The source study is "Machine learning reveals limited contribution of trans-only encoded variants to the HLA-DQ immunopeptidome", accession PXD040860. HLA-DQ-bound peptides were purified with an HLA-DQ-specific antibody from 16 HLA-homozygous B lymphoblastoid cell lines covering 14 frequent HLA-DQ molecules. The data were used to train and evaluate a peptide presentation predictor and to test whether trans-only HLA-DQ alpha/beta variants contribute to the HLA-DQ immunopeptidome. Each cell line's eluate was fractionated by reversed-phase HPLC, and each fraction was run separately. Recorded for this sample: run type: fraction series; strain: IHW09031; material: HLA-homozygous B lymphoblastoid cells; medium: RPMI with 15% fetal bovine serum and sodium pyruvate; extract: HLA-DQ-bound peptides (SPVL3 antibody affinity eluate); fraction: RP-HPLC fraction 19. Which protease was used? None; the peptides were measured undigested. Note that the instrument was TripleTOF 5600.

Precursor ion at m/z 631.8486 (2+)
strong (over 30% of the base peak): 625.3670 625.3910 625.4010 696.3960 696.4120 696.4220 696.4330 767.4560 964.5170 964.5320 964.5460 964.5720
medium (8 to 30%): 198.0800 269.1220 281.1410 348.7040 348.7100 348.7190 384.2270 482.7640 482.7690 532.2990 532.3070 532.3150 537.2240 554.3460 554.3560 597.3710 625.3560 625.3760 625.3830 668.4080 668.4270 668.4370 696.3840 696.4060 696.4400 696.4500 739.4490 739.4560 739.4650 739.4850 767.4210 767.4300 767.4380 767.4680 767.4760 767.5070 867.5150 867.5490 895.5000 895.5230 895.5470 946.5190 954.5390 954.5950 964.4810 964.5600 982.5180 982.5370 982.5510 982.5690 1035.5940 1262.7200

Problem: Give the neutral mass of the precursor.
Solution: The neutral mass is 1261.683 Da, from (m/z − 1.00728) × 2.

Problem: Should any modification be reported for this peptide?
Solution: No, nothing to report.

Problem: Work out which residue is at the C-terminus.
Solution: The residue is tyrosine (Y).

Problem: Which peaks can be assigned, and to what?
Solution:
b6+	554.3460
b7+	625.3760
b8+	696.4120
b8++	348.7100
b9+	767.4560
b9++	384.2270
b10+	895.5000
b11+	982.5370
b11-H2O+	964.5320
b11-H2O++	482.7690
b12-H2O++	532.3070
a8+	668.4080
a9+	739.4560
a10+	867.5150
a11+	954.5390

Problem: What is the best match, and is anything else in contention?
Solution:
1. RLAAAAAAAQSVY (0.99)